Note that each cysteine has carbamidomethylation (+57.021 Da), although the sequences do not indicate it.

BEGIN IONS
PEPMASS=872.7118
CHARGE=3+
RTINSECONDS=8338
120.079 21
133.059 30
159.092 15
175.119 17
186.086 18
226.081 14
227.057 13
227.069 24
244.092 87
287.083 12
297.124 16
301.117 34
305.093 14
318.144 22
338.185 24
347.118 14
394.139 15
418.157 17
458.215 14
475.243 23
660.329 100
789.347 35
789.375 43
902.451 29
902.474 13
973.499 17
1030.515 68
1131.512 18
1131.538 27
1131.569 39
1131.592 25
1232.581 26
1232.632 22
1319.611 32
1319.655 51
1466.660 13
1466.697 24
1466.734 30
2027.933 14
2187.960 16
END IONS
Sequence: DQGQCGSCWAFSTTGALEGQHYR (confidence 0.99)
PTMs: only the fixed ones
Monoisotopic mass: 2615.0918 Da
Precursor mass error: +8.3 ppm
Share of listed intensity explained: 71%
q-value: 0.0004
Precursor neutral mass: 2615.114 Da
Order taken from the database: D1-Q2, G6-A10, G19-Q20
Interpreted peaks:
y1 175.119
y2 338.185
y3 475.243
y5 660.329
y6 789.375
y7 902.451
y8 973.499
y9 1030.515
y10 1131.569
y11 1232.581
y12 1319.655
y13 1466.697
y18 2027.933
y19 2187.960
b2 244.092
b3 301.117
y3-NH3 458.215
b2-H2O 226.081
b2-NH3 227.069
internal-QG 186.086
internal-CGS-H2O 287.083
internal-CGS 305.093
internal-CW 347.118
internal-CWA 418.157
immonium F 120.079
immonium W 159.092

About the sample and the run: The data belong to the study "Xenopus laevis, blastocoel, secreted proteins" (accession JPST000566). Organism(s): Xenopus laevis. Enzymatic digestion was performed using trypsin.